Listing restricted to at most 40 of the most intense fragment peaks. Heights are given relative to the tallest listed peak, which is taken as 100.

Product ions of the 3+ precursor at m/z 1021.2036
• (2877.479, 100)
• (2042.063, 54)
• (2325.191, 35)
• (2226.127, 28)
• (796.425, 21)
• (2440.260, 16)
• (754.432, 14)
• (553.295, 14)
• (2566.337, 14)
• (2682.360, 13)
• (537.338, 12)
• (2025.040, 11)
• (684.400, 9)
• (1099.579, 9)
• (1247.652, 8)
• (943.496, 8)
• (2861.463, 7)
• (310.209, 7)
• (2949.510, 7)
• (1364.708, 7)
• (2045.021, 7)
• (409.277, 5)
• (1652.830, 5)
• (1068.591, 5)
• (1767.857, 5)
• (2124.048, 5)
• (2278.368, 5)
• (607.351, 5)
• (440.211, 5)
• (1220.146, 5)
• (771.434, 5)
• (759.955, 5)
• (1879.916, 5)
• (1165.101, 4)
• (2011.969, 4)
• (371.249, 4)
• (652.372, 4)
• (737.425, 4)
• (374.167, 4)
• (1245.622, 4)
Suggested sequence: IAPVDQIVTLMLDHMTNTSNIFHVPVR
Certainty: probable
Also possible: none
PTMs: none | Elemental formula: C136H221N37O39S2 | Calculated mass: 3060.5889 Da | Precursor error: +0.0 ppm | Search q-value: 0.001 | Species: Mus musculus | Order taken from the database: I1-A2, P3-D5, Q6-I7, T9-L10, M11-L12, H14-T18, S19-I21, F22-R27
Peak labels: [(440.211, "int(PVDQ)"), (553.295, "int(PVDQI)"), (737.425, "b7"), (754.432, "y6"), (1068.591, "y9"), (1652.830, "y14"), (1767.857, "y15"), (2011.969, "y17"), (2226.127, "y19"), (2325.191, "y20"), (2566.337, "y22"), (2877.479, "y25")]

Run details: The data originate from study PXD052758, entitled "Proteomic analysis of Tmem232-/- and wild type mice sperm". Species: Mus musculus. Sample details: material: sperm from caudal epididymis; time: 8 weeks old; multiplexed genotypes: Tmem232 knockout and wild type. Digest: trypsin. Measured on timsTOF Pro. The peak lists were processed by MaxQuant, which moves fragments of known charge to their 1+ m/z.